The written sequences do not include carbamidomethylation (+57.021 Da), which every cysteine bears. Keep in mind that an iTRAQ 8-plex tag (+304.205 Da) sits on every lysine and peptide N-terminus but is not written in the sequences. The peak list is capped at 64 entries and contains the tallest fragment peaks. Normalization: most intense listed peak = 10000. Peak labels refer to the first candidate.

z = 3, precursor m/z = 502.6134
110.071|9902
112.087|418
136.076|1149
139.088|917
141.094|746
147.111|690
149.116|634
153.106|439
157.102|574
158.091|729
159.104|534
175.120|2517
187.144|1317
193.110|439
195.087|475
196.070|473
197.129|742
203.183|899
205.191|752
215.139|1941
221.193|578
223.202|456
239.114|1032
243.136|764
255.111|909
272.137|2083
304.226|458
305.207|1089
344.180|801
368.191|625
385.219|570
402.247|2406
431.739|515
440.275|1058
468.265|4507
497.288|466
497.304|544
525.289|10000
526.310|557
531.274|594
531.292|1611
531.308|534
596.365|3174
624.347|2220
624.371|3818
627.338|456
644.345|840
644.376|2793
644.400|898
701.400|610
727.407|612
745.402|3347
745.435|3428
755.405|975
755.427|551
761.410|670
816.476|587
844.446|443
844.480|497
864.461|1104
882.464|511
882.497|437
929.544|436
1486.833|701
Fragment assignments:
- y_1, 175.120
- y_3, 402.247
- y_4, 531.292
- y_5, 644.376
- y_7, 882.464
- b_2, 525.289
- b_3, 624.371
- b_4, 761.410
- b_5++, 431.739
- y_1-NH3, 158.091
- y_2-NH3, 272.137
- y_3-NH3, 385.219
- y_3-NH3++, 193.110
- y_5-NH3, 627.338
- y_6-H2O, 727.407
- y_7-H2O, 864.461
- b_5-H2O, 844.446
- a_1, 440.275
- a_2, 497.304
- a_3, 596.365
- internal TL-CO, 187.144
- internal TL-H2O, 197.129
- internal TL, 215.139
- internal HT, 239.114
- internal LE, 243.136
- internal TLE, 344.180
- H immonium, 110.071
- R-NH3 immonium, 112.087
- Y immonium, 136.076
Likeliest peptide: YGVHTLEINR (0.99)
PTMs: only the fixed ones
Elemental formula: C60[13C]7H108N19[15N]O19
Calculated monoisotopic mass: 1504.8305 Da
Error: -8.0 ppm
Cleavages seen: 7 of 9
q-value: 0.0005
Protein match: Myomesin 2 (MYOM2, A0ABI7VVK2)
Residues: 250-259
Species: Felis catus
Precursor neutral mass: 1504.818 Da
Residues whose order the peaks leave open: Y1-G2, I8-N9

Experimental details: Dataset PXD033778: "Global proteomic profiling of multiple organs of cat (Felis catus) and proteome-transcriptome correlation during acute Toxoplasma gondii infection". The biological source of the sample is Felis catus. The enzyme used for digestion was trypsin. The mass spectrometer used for acquisition was TripleTOF 5600.